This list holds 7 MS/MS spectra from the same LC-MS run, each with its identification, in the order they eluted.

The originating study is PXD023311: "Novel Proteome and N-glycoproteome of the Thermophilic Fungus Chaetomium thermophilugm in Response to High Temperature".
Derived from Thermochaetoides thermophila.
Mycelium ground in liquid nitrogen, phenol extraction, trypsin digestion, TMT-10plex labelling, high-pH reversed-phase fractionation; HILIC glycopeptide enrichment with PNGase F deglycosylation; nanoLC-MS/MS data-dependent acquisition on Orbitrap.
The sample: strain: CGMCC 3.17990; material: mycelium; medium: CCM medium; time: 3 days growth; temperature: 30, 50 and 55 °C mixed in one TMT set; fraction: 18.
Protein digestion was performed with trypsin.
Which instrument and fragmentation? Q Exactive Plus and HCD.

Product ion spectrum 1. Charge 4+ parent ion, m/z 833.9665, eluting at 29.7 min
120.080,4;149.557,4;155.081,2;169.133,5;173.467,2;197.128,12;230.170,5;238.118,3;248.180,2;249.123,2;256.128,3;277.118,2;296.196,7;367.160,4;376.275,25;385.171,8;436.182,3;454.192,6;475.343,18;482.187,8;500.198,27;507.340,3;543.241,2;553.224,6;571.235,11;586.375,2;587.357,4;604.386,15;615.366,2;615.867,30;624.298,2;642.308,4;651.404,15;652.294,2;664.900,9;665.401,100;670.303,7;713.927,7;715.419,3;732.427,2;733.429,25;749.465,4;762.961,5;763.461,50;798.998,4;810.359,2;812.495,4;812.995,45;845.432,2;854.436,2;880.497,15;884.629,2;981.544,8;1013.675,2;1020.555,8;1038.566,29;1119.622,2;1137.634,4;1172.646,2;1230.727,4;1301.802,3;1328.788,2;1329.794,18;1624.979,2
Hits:
1. (+229.16)-K(+229.16)LAIEC(+57.02)GVPVVPGTEDAVGTFEEVK(+229.16) via the M+1 peak (prob. 0.99)
Fragment annotation:
120.080,4 <immonium F>;149.557,4 <n/a>;155.081,2 <internal-PG>;169.133,5 <internal-VP-CO>;173.467,2 <n/a>;197.128,12 <internal-VP>;230.170,5 <tag ion>;238.118,3 <internal-PGT-H2O>;248.180,2 <n/a>;249.123,2 <internal-TF>;256.128,3 <internal-PGT>;277.118,2 <internal-FE>;296.196,7 <internal-VPV>;367.160,4 <n/a>;376.275,25 <y1>;385.171,8 <internal-PGTE>;436.182,3 <n/a>;454.192,6 <n/a>;475.343,18 <y2>;482.187,8 <n/a>;500.198,27 <internal-PGTED>;507.340,3 <b5²⁺>;543.241,2 <n/a>;553.224,6 <n/a>;571.235,11 <internal-PGTEDA>;586.375,2 <y3-H2O>;587.357,4 <b6²⁺>;604.386,15 <y3>;615.366,2 <n/a>;615.867,30 <b7²⁺>;624.298,2 <n/a>;642.308,4 <n/a>;651.404,15 <n/a>;652.294,2 <n/a>;664.900,9 <n/a>;665.401,100 <b8²⁺>;670.303,7 <n/a>;713.927,7 <b9²⁺>;715.419,3 <y4-H2O>;732.427,2 <n/a>;733.429,25 <y4>;749.465,4 <n/a>;762.961,5 <n/a>;763.461,50 <b10²⁺>;798.998,4 <n/a>;810.359,2 <n/a>;812.495,4 <n/a>;812.995,45 <b11²⁺>;845.432,2 <y14-H2O²⁺>;854.436,2 <y14²⁺>;880.497,15 <y5>;884.629,2 <b4>;981.544,8 <y6>;1013.675,2 <b5>;1020.555,8 <y7-H2O>;1038.566,29 <y7>;1119.622,2 <y8-H2O>;1137.634,4 <y8>;1172.646,2 <n/a>;1230.727,4 <b7>;1301.802,3 <a8>;1328.788,2 <n/a>;1329.794,18 <b8>;1624.979,2 <b11>

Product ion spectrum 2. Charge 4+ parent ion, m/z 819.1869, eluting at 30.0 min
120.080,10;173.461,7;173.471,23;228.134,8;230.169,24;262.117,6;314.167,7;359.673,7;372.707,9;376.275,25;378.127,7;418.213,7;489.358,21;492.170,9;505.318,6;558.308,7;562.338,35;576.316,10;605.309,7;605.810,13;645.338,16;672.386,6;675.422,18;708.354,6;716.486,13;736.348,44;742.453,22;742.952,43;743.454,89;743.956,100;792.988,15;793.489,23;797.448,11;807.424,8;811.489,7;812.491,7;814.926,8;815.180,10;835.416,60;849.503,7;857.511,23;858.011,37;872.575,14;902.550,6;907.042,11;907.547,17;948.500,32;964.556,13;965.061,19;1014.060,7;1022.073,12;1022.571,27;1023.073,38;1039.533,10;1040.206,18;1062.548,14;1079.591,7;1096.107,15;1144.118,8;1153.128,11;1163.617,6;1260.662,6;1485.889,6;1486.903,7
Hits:
1. (+229.16)-ASSTC(+57.02)VLNFDDVEVPK(+229.16)ENLLGEK(+229.16) with a sodium ion in place of a proton (+21.982 Da); the site is not settled (prob. 0.90)
Fragment annotation:
120.080,10 <immonium F>;173.461,7 <n/a>;173.471,23 <n/a>;228.134,8 <n/a>;230.169,24 <tag ion>;262.117,6 <n/a>;314.167,7 <n/a>;359.673,7 <n/a>;372.707,9 <n/a>;376.275,25 <y1>;378.127,7 <n/a>;418.213,7 <n/a>;489.358,21 <n/a>;492.170,9 <n/a>;505.318,6 <y2>;558.308,7 <b4-H2O>;562.338,35 <y3>;576.316,10 <b4>;605.309,7 <n/a>;605.810,13 <n/a>;645.338,16 <n/a>;672.386,6 <n/a>;675.422,18 <y4>;708.354,6 <a5>;716.486,13 <n/a>;736.348,44 <b5>;742.453,22 <n/a>;742.952,43 <n/a>;743.454,89 <y9²⁺>;743.956,100 <y9²⁺ M+1>;792.988,15 <y10²⁺>;793.489,23 <y10²⁺ M+1>;797.448,11 <n/a>;807.424,8 <a6>;811.489,7 <internal-PK(+229.16)ENL>;812.491,7 <internal-PK(+229.16)ENL M+1>;814.926,8 <p-NH3⁴⁺>;815.180,10 <p-NH3⁴⁺ M+1>;835.416,60 <b6>;849.503,7 <n/a>;857.511,23 <y11²⁺>;858.011,37 <y11²⁺ M+1>;872.575,14 <n/a>;902.550,6 <y6>;907.042,11 <y12²⁺>;907.547,17 <y12²⁺ M+1>;948.500,32 <b7>;964.556,13 <y13²⁺>;965.061,19 <y13²⁺ M+1>;1014.060,7 <n/a>;1022.073,12 <n/a>;1022.571,27 <n/a>;1023.073,38 <n/a>;1039.533,10 <n/a>;1040.206,18 <n/a>;1062.548,14 <b8>;1079.591,7 <n/a>;1096.107,15 <n/a>;1144.118,8 <n/a>;1153.128,11 <n/a>;1163.617,6 <y16²⁺>;1260.662,6 <n/a>;1485.889,6 <y9>;1486.903,7 <y9 M+1>

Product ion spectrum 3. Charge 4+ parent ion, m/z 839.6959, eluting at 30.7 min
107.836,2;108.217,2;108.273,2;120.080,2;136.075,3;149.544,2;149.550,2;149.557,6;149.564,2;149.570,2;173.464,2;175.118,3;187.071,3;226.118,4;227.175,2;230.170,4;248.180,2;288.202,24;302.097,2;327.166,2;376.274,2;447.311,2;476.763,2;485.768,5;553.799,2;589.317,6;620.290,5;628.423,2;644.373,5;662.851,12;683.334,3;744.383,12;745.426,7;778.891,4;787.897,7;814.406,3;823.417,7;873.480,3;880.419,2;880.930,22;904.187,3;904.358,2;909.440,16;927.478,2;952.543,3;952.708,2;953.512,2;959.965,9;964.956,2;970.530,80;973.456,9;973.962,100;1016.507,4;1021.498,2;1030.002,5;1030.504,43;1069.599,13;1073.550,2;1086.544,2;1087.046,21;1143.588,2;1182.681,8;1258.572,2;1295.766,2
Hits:
1. (+229.16)-SMGDK(+229.16)EAFYSADGEILIVPQTGALDIR via the M+1 peak (prob. 0.99)
Fragment annotation:
107.836,2 <n/a>;108.217,2 <n/a>;108.273,2 <n/a>;120.080,2 <immonium F>;136.075,3 <immonium Y>;149.544,2 <n/a>;149.550,2 <n/a>;149.557,6 <n/a>;149.564,2 <n/a>;149.570,2 <n/a>;173.464,2 <n/a>;175.118,3 <y1>;187.071,3 <internal-AD>;226.118,4 <internal-PQ>;227.175,2 <internal-IL>;230.170,4 <tag ion>;248.180,2 <n/a>;288.202,24 <y2>;302.097,2 <internal-DGE>;327.166,2 <internal-PQT>;376.274,2 <n/a>;447.311,2 <n/a>;476.763,2 <y9-H2O²⁺>;485.768,5 <y9²⁺>;553.799,2 <b6²⁺>;589.317,6 <b7²⁺>;620.290,5 <b4>;628.423,2 <n/a>;644.373,5 <y6>;662.851,12 <b8²⁺>;683.334,3 <n/a>;744.383,12 <b9²⁺>;745.426,7 <y7>;778.891,4 <b10-H2O²⁺>;787.897,7 <b10²⁺>;814.406,3 <b11-H2O²⁺>;823.417,7 <b11²⁺>;873.480,3 <y8>;880.419,2 <n/a>;880.930,22 <b12²⁺>;904.187,3 <n/a>;904.358,2 <n/a>;909.440,16 <b13²⁺>;927.478,2 <n/a>;952.543,3 <n/a>;952.708,2 <n/a>;953.512,2 <y9-NH3>;959.965,9 <n/a>;964.956,2 <b14-H2O²⁺>;970.530,80 <y9>;973.456,9 <n/a>;973.962,100 <b14²⁺>;1016.507,4 <n/a>;1021.498,2 <b15-H2O²⁺>;1030.002,5 <n/a>;1030.504,43 <b15²⁺>;1069.599,13 <y10>;1073.550,2 <n/a>;1086.544,2 <n/a>;1087.046,21 <b16²⁺>;1143.588,2 <b17²⁺>;1182.681,8 <y11>;1258.572,2 <n/a>;1295.766,2 <y12>

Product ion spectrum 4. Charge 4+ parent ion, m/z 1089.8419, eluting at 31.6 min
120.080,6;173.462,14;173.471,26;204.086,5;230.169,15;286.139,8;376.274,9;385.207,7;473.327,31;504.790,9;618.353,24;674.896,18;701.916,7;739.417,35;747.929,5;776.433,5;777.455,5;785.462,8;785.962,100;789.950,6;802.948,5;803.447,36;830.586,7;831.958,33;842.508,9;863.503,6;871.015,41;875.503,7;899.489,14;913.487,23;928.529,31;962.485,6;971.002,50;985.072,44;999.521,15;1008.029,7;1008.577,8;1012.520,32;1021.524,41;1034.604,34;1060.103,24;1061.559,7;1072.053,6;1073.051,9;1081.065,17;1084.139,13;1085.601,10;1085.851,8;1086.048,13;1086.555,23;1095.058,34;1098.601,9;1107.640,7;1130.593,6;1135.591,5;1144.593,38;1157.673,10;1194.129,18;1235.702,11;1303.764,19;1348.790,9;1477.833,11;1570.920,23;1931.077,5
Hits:
1. (+229.16)-EK(+229.16)YEVQLEQGYDTFVVIDGLPAVSEEQK(+229.16)PK(+229.16) via the M+1 peak (prob. 0.90)
Fragment annotation:
120.080,6 <immonium F>;173.462,14 <n/a>;173.471,26 <n/a>;204.086,5 <n/a>;230.169,15 <tag ion>;286.139,8 <internal-IDG>;376.274,9 <y1>;385.207,7 <internal-VIDG>;473.327,31 <y2>;504.790,9 <b4²⁺>;618.353,24 <b6²⁺>;674.896,18 <b7²⁺>;701.916,7 <y8²⁺>;739.417,35 <b8²⁺>;747.929,5 <n/a>;776.433,5 <n/a>;777.455,5 <y10-NH3²⁺>;785.462,8 <n/a>;785.962,100 <y10²⁺>;789.950,6 <n/a>;802.948,5 <n/a>;803.447,36 <b9²⁺>;830.586,7 <y3>;831.958,33 <b10²⁺>;842.508,9 <y11²⁺>;863.503,6 <n/a>;871.015,41 <y12²⁺>;875.503,7 <n/a>;899.489,14 <n/a>;913.487,23 <b11²⁺>;928.529,31 <y13²⁺>;962.485,6 <b12-NH3²⁺>;971.002,50 <b12²⁺>;985.072,44 <y14²⁺>;999.521,15 <n/a>;1008.029,7 <n/a>;1008.577,8 <b4>;1012.520,32 <b13-H2O²⁺>;1021.524,41 <b13²⁺>;1034.604,34 <y15²⁺>;1060.103,24 <n/a>;1061.559,7 <n/a>;1072.053,6 <n/a>;1073.051,9 <n/a>;1081.065,17 <n/a>;1084.139,13 <y16²⁺>;1085.601,10 <n/a>;1085.851,8 <n/a>;1086.048,13 <b14-H2O²⁺>;1086.555,23 <b14-NH3²⁺>;1095.058,34 <b14²⁺>;1098.601,9 <n/a>;1107.640,7 <b5>;1130.593,6 <n/a>;1135.591,5 <b15-H2O²⁺>;1144.593,38 <b15²⁺>;1157.673,10 <y17²⁺>;1194.129,18 <b16²⁺>;1235.702,11 <b6>;1303.764,19 <y7>;1348.790,9 <b7>;1477.833,11 <b8>;1570.920,23 <y10>;1931.077,5 <n/a>

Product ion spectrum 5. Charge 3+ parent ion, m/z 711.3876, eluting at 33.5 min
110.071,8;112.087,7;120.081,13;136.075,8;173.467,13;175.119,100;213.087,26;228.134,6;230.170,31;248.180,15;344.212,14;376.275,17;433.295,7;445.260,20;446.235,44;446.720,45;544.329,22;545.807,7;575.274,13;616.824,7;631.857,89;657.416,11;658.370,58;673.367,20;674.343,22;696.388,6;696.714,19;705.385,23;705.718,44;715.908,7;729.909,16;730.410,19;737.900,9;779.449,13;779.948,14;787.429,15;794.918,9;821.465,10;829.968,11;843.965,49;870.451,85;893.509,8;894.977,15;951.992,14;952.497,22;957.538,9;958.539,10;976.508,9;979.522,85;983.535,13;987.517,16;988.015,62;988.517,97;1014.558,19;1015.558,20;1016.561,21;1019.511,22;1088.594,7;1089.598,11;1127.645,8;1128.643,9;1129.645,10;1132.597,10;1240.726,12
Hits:
1. (+229.16)-NTVNPDIIGGLIVEVGDR with a sodium ion in place of a proton (+21.982 Da) (unlocalised) (prob. 0.90)
Fragment annotation:
110.071,8 <n/a>;112.087,7 <immonium R-NH3>;120.081,13 <n/a>;136.075,8 <n/a>;173.467,13 <n/a>;175.119,100 <y1>;213.087,26 <n/a>;228.134,6 <internal-IGG>;230.170,31 <tag ion>;248.180,15 <n/a>;344.212,14 <b1>;376.275,17 <n/a>;433.295,7 <n/a>;445.260,20 <b2>;446.235,44 <y4>;446.720,45 <n/a>;544.329,22 <b3>;545.807,7 <n/a>;575.274,13 <y5>;616.824,7 <n/a>;631.857,89 <n/a>;657.416,11 <n/a>;658.370,58 <b4>;673.367,20 <n/a>;674.343,22 <y6>;696.388,6 <n/a>;696.714,19 <n/a>;705.385,23 <p-H2O³⁺>;705.718,44 <p-NH3³⁺>;715.908,7 <n/a>;729.909,16 <n/a>;730.410,19 <n/a>;737.900,9 <y14²⁺>;779.449,13 <n/a>;779.948,14 <n/a>;787.429,15 <y7>;794.918,9 <y15²⁺>;821.465,10 <n/a>;829.968,11 <n/a>;843.965,49 <n/a>;870.451,85 <n/a>;893.509,8 <n/a>;894.977,15 <y17²⁺>;951.992,14 <n/a>;952.497,22 <n/a>;957.538,9 <y9>;958.539,10 <y9 M+1>;976.508,9 <n/a>;979.522,85 <n/a>;983.535,13 <n/a>;987.517,16 <n/a>;988.015,62 <n/a>;988.517,97 <n/a>;1014.558,19 <y10>;1015.558,20 <y10 M+1>;1016.561,21 <y10 M+2>;1019.511,22 <n/a>;1088.594,7 <n/a>;1089.598,11 <n/a>;1127.645,8 <y11>;1128.643,9 <y11 M+1>;1129.645,10 <y11 M+2>;1132.597,10 <n/a>;1240.726,12 <y12>

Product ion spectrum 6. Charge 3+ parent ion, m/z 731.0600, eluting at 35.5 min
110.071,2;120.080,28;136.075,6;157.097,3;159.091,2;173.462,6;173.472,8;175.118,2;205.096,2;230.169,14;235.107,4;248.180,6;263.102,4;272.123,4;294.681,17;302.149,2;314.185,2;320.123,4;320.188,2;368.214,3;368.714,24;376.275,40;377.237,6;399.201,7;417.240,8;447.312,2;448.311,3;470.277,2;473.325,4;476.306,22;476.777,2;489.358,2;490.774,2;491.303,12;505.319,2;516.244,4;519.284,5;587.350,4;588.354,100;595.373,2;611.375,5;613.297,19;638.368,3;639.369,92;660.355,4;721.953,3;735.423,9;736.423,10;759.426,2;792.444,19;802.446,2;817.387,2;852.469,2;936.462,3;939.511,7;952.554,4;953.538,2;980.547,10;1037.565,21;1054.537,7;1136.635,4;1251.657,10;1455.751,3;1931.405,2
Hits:
1. (+229.16)-FVYPPFGVDFGFPDK(+229.16) via the M+1 peak (prob. 0.99)
Fragment annotation:
110.071,2 <n/a>;120.080,28 <immonium F>;136.075,6 <immonium Y>;157.097,3 <internal-GV>;159.091,2 <n/a>;173.462,6 <n/a>;173.472,8 <n/a>;175.118,2 <n/a>;205.096,2 <internal-FG>;230.169,14 <tag ion>;235.107,4 <internal-DF-CO>;248.180,6 <n/a>;263.102,4 <internal-DF>;272.123,4 <internal-GVD>;294.681,17 <y3²⁺>;302.149,2 <internal-PFG>;314.185,2 <n/a>;320.123,4 <internal-DFG>;320.188,2 <n/a>;368.214,3 <y4²⁺>;368.714,24 <y4²⁺ M+1>;376.275,40 <y1>;377.237,6 <b1>;399.201,7 <internal-PPFG>;417.240,8 <n/a>;447.312,2 <n/a>;448.311,3 <a2>;470.277,2 <n/a>;473.325,4 <n/a>;476.306,22 <b2>;476.777,2 <n/a>;489.358,2 <n/a>;490.774,2 <n/a>;491.303,12 <y2>;505.319,2 <n/a>;516.244,4 <internal-PFGVD>;519.284,5 <n/a>;587.350,4 <n/a>;588.354,100 <y3>;595.373,2 <n/a>;611.375,5 <a3>;613.297,19 <internal-PPFGVD>;638.368,3 <n/a>;639.369,92 <b3>;660.355,4 <n/a>;721.953,3 <n/a>;735.423,9 <y4>;736.423,10 <b4>;759.426,2 <n/a>;792.444,19 <y5>;802.446,2 <n/a>;817.387,2 <n/a>;852.469,2 <n/a>;936.462,3 <n/a>;939.511,7 <y6>;952.554,4 <a6>;953.538,2 <n/a>;980.547,10 <b6>;1037.565,21 <b7>;1054.537,7 <y7>;1136.635,4 <b8>;1251.657,10 <b9>;1455.751,3 <b11>;1931.405,2 <n/a>

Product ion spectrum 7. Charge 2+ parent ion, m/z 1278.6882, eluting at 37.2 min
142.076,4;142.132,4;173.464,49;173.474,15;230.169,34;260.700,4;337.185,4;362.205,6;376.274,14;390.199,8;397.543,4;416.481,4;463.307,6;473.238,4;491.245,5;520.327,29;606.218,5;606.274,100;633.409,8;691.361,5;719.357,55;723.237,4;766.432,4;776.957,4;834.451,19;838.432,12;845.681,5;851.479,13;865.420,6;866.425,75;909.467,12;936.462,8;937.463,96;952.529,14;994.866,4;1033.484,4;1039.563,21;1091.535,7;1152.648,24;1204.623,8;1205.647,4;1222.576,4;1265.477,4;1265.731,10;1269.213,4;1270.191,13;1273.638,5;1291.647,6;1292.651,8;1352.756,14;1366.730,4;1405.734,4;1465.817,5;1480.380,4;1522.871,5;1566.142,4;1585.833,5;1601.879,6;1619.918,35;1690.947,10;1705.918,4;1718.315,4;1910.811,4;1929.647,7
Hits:
1. (+229.16)-C(+57.02)TDIFAPGLSILSTW(+31.99)IGSK(+229.16) (prob. 0.90)
Fragment annotation:
142.076,4 <n/a>;142.132,4 <n/a>;173.464,49 <n/a>;173.474,15 <n/a>;230.169,34 <tag ion>;260.700,4 <n/a>;337.185,4 <n/a>;362.205,6 <a1>;376.274,14 <y1>;390.199,8 <b1>;397.543,4 <n/a>;416.481,4 <n/a>;463.307,6 <y2>;473.238,4 <b2-H2O>;491.245,5 <b2>;520.327,29 <y3>;606.218,5 <n/a>;606.274,100 <b3>;633.409,8 <y4>;691.361,5 <a4>;719.357,55 <b4>;723.237,4 <n/a>;766.432,4 <n/a>;776.957,4 <n/a>;834.451,19 <y5-NH3>;838.432,12 <a5>;845.681,5 <n/a>;851.479,13 <y5>;865.420,6 <n/a>;866.425,75 <b5>;909.467,12 <a6>;936.462,8 <n/a>;937.463,96 <b6>;952.529,14 <y6>;994.866,4 <n/a>;1033.484,4 <n/a>;1039.563,21 <y7>;1091.535,7 <b8>;1152.648,24 <y8>;1204.623,8 <b9>;1205.647,4 <n/a>;1222.576,4 <n/a>;1265.477,4 <n/a>;1265.731,10 <y9>;1269.213,4 <n/a>;1270.191,13 <p-NH3²⁺>;1273.638,5 <b10-H2O>;1291.647,6 <b10>;1292.651,8 <b10 M+1>;1352.756,14 <y10>;1366.730,4 <n/a>;1405.734,4 <n/a>;1465.817,5 <n/a>;1480.380,4 <n/a>;1522.871,5 <y12>;1566.142,4 <n/a>;1585.833,5 <n/a>;1601.879,6 <n/a>;1619.918,35 <y13>;1690.947,10 <y14>;1705.918,4 <b14>;1718.315,4 <n/a>;1910.811,4 <n/a>;1929.647,7 <n/a>